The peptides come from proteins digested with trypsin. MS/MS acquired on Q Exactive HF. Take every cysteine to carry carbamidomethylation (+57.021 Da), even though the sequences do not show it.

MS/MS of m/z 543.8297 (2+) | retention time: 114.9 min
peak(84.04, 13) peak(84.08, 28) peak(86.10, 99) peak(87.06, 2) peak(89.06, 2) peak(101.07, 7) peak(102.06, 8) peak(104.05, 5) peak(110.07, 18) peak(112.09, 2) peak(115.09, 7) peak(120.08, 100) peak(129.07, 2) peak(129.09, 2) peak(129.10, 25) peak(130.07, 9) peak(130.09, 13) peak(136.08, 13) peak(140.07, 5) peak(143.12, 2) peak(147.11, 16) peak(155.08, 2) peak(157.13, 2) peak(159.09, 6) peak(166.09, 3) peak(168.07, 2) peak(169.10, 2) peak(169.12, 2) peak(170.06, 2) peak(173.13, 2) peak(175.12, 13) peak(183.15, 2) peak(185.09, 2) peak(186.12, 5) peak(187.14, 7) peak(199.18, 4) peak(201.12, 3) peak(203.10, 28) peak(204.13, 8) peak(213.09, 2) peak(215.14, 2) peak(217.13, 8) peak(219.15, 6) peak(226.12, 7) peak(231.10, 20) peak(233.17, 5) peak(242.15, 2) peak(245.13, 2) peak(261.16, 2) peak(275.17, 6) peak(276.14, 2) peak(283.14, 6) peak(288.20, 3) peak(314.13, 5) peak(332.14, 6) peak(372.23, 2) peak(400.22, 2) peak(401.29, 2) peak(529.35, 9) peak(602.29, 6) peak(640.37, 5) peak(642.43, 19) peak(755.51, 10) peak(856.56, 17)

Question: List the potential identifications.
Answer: TETLLQLLR
Conf.: confident

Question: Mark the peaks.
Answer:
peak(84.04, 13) [Imm-E-H2O] peak(84.08, 28) [unassigned] peak(86.10, 99) [Imm-L/I] peak(87.06, 2) [unassigned] peak(89.06, 2) [unassigned] peak(101.07, 7) [Imm-Q] peak(102.06, 8) [Imm-E] peak(104.05, 5) [unassigned] peak(110.07, 18) [unassigned] peak(112.09, 2) [Imm-R-NH3] peak(115.09, 7) [unassigned] peak(120.08, 100) [unassigned] peak(129.07, 2) [unassigned] peak(129.09, 2) [unassigned] peak(129.10, 25) [unassigned] peak(130.07, 9) [unassigned] peak(130.09, 13) [unassigned] peak(136.08, 13) [unassigned] peak(140.07, 5) [unassigned] peak(143.12, 2) [unassigned] peak(147.11, 16) [unassigned] peak(155.08, 2) [unassigned] peak(157.13, 2) [unassigned] peak(159.09, 6) [unassigned] peak(166.09, 3) [unassigned] peak(168.07, 2) [unassigned] peak(169.10, 2) [unassigned] peak(169.12, 2) [unassigned] peak(170.06, 2) [unassigned] peak(173.13, 2) [unassigned] peak(175.12, 13) [y1] peak(183.15, 2) [unassigned] peak(185.09, 2) [unassigned] peak(186.12, 5) [unassigned] peak(187.14, 7) [unassigned] peak(199.18, 4) [unassigned] peak(201.12, 3) [unassigned] peak(203.10, 28) [a2] peak(204.13, 8) [unassigned] peak(213.09, 2) [b2-H2O] peak(215.14, 2) [unassigned] peak(217.13, 8) [unassigned] peak(219.15, 6) [unassigned] peak(226.12, 7) [unassigned] peak(231.10, 20) [b2] peak(233.17, 5) [unassigned] peak(242.15, 2) [unassigned] peak(245.13, 2) [unassigned] peak(261.16, 2) [unassigned] peak(275.17, 6) [unassigned] peak(276.14, 2) [unassigned] peak(283.14, 6) [unassigned] peak(288.20, 3) [y2] peak(314.13, 5) [b3-H2O] peak(332.14, 6) [b3] peak(372.23, 2) [unassigned] peak(400.22, 2) [unassigned] peak(401.29, 2) [y3] peak(529.35, 9) [y4] peak(602.29, 6) [unassigned] peak(640.37, 5) [unassigned] peak(642.43, 19) [y5] peak(755.51, 10) [y6] peak(856.56, 17) [y7]

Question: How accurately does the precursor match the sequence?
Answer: The theoretical m/z is 543.8295, which gives an error of +0.4 ppm.

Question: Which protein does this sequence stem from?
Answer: Glucose-1-phosphate adenylyltransferase (LOC100789920, A0A0R0JH94), residues 319 to 327 (not unique: other genes encoding it, 1).